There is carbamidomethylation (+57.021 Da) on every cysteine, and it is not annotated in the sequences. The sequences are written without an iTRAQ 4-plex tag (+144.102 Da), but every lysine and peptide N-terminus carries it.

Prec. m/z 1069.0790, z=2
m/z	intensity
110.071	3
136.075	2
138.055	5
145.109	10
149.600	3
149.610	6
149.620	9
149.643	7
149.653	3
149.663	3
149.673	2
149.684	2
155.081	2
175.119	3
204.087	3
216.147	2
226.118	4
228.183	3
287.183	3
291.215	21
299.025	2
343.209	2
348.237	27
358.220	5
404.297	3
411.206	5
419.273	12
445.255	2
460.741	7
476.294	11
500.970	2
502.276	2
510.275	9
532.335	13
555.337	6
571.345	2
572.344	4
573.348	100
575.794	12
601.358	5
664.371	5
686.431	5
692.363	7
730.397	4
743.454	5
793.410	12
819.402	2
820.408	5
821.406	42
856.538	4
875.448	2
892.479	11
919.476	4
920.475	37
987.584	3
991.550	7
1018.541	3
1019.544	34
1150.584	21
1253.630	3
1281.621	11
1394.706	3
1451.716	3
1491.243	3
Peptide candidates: {"KDCEVVMMIGLPGAGK": "99%"}
Molecular formula: C84[13C]9H161N22[15N]3O25S3 | Calculated monoisotopic mass: 2136.1471 Da | Precursor error: -1.7 ppm | Bonds covered: 14 of 15 | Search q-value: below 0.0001 | Precursor neutral mass: 2136.143 Da | Stretches of unproven order: K1-D2
Peak identities: 145.109 whole tag, 155.081 internal PG, 226.118 internal PGA, 291.215 y_1, 348.237 y_2, 419.273 y_3, 476.294 y_4, 532.335 b_2, 573.348 y_5, 664.371 a_3, 686.431 y_6, 692.363 b_3, 743.454 y_7, 793.410 a_4, 821.406 b_4, 856.538 y_8, 892.479 a_5, 920.475 b_5, 987.584 y_9, 991.550 a_6, 1019.544 b_6, 1150.584 b_7, 1253.630 a_8, 1281.621 b_8, 1394.706 b_9

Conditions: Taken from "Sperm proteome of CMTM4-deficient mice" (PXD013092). Organism(s): Mus musculus. The sample: material: sperm; itraq mix: Cmtm4 knockout and wild type. Protein digestion was performed with trypsin. Analysis was carried out on Q Exactive.